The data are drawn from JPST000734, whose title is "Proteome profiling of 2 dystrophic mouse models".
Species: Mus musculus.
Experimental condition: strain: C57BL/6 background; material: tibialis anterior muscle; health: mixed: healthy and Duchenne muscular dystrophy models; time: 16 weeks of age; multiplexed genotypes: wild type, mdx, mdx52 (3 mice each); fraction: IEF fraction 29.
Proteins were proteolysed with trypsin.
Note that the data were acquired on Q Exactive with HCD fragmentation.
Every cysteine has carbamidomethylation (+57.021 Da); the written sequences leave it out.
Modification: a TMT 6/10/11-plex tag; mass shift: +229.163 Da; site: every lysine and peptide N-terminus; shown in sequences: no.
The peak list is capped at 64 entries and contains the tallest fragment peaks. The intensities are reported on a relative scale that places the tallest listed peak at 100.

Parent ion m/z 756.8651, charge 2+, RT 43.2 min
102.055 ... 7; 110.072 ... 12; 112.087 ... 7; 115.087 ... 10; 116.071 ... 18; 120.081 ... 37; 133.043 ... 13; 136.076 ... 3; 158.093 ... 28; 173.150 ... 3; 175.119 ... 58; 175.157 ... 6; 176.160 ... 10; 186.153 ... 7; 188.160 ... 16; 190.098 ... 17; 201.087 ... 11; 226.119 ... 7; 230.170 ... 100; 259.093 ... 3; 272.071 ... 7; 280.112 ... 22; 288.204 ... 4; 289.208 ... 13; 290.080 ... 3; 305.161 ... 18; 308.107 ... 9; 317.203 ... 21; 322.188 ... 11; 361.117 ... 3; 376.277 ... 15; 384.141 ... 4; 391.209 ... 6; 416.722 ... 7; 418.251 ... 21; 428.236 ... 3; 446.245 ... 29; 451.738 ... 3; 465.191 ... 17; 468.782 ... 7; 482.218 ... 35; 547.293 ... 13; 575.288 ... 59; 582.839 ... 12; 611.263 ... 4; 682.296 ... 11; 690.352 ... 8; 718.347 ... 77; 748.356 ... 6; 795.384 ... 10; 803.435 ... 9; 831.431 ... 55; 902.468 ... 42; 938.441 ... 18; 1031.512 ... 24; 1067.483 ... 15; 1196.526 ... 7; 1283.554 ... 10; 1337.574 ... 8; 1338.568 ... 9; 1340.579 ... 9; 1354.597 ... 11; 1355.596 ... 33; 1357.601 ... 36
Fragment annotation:
230.170,intact tag
718.347,b4
575.288,b3
175.119,y1
831.431,b5
902.468,b6
120.081,immonium F
482.218,y3
446.245,b2
158.093,y1-NH3
1031.512,b7
280.112,internal CF-CO
418.251,a2
317.203,b1
938.441,y7
305.161,y2-NH3
465.191,y3-NH3
1067.483,y8
133.043,immonium C(cam)
289.208,a1
547.293,a3
682.296,y5
322.188,y2
201.087,internal AE
795.384,y6
803.435,a5
308.107,internal CF
690.352,a4
272.071,internal EC-H2O
102.055,immonium E
112.087,immonium R-NH3
1196.526,y9
748.356,parent-NH3^2+
611.263,y4
259.093,internal EE
290.080,internal EC
361.117,internal AEC
428.236,b2-H2O
Suggested sequence: SEEE(+14.02)LAECFR (fairly high, 90%)
Elemental formula: C61[13C]4H102N15[15N]O23S
Theoretical neutral mass: 1511.7129 Da
Mass error: +1.8 ppm
Share of listed intensity explained: 75%
Protein match: Troponin C, skeletal muscle (Tnnc2, P20801)
Residues: 92-101
Taxon: Mus musculus